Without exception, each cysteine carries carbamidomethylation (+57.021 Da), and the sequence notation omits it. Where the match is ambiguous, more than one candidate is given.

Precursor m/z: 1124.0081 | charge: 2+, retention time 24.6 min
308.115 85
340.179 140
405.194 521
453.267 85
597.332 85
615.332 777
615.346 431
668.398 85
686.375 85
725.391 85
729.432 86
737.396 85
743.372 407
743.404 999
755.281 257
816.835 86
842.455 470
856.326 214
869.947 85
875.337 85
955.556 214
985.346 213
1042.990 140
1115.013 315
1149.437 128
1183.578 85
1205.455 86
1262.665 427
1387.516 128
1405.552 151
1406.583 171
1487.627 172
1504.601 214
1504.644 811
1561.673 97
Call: NYDGSW[Dioxidation]TEYGSLVGAPIELGS
Reliability: very low
Peak assignments: 743.404 (y8), 1504.644 (b13), 615.332 (y6), 405.194 (y4), 842.455 (y9), 1262.665 (y13), 1115.013 (p-H2O++), 755.281 (b6), 856.326 (b7), 955.556 (y10), 985.346 (b8), 1487.627 (b13-NH3), 1405.552 (b12), 1387.516 (b12-H2O), 1561.673 (b14), 1205.455 (b10), 597.332 (y6-H2O), 686.375 (y7), 725.391 (y8-H2O)

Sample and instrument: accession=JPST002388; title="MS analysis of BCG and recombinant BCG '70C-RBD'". Sample details: organism: Mycobacterium bovis BCG; medium: Sauton medium; extract: SDS-PAGE gel band, in-gel trypsin digest. The digestion used trypsin. Measurements were performed with TripleTOF 5600 as the instrument.